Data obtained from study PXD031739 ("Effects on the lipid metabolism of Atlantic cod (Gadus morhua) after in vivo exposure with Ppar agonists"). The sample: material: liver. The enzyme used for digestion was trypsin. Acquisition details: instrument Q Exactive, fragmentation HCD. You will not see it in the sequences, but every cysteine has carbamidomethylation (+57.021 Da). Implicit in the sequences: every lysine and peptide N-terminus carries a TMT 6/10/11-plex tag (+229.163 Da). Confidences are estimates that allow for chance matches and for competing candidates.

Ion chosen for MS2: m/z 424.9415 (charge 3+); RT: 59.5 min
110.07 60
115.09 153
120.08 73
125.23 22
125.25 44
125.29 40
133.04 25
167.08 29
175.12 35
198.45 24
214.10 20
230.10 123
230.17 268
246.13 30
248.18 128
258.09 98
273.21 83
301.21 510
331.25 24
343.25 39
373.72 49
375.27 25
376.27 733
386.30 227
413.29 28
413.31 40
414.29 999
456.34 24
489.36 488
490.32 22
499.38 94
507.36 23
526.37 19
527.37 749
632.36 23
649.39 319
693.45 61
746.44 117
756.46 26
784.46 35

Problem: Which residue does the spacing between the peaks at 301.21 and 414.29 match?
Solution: The gap amounts to 113.08; the matching residue is leucine or isoleucine (L/I) at residue mass 113.08.

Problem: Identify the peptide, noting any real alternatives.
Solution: AIIPCIK (near certain)

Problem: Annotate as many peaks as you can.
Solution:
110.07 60 ?
115.09 153 ?
120.08 73 ?
125.23 22 ?
125.25 44 ?
125.29 40 ?
133.04 25 imm C(cam)
167.08 29 ?
175.12 35 ?
198.45 24 ?
214.10 20 ?
230.10 123 int. PC-CO
230.17 268 cleaved tag
246.13 30 ?
248.18 128 ?
258.09 98 int. PC
273.21 83 a1
301.21 510 b1
331.25 24 ?
343.25 39 ?
373.72 49 y4^2+
375.27 25 ?
376.27 733 y1
386.30 227 a2
413.29 28 ?
413.31 40 ?
414.29 999 b2
456.34 24 ?
489.36 488 y2
490.32 22 ?
499.38 94 a3
507.36 23 ?
526.37 19 ?
527.37 749 b3
632.36 23 y3-NH3
649.39 319 y3
693.45 61 ?
746.44 117 y4
756.46 26 a5
784.46 35 b5

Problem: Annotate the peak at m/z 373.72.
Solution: The peak at m/z 373.72 is y4^2+: the last 4 residues (PCIK), charge 2+.

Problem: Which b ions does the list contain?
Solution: b1, b2, b3 and b5.

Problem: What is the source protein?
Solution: RNA helicase (eif4a1a, A0A8C5B5F3), residues 105 to 111 (not unique: other genes encoding it, 1).